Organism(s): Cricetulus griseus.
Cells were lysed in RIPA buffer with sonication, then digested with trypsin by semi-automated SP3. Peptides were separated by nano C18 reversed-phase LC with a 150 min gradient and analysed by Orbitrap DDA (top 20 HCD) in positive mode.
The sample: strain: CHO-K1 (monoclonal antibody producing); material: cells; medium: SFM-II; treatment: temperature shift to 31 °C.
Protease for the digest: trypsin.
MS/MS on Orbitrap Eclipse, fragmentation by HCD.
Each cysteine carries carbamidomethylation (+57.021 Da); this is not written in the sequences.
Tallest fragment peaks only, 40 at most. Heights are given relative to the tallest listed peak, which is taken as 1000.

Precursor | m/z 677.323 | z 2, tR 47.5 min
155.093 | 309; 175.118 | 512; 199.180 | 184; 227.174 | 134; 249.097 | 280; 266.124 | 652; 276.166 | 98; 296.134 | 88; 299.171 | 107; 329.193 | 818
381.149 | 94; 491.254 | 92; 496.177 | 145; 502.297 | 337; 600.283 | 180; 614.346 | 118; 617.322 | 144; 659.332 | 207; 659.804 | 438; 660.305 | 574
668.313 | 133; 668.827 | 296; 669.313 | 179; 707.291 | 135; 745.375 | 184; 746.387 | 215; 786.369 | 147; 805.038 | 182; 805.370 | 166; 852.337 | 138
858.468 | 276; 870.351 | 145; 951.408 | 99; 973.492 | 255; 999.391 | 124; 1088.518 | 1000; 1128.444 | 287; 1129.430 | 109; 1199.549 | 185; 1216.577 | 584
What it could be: {"HQDDLQDVVER": 0.99}
Modified residues: none
Matched intensity: 50%
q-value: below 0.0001
Neutral mass: 1352.631 Da
Peak labels:
175.118  y1
249.097  b2-NH3
266.124  b2
381.149  b3
496.177  b4
502.297  y4
600.283  y10-NH3++
617.322  y5
668.313  precursor-H2O++
745.375  y6
852.337  b7
858.468  y7
951.408  b8
973.492  y8
1088.518  y9
1199.549  y10-NH3
1216.577  y10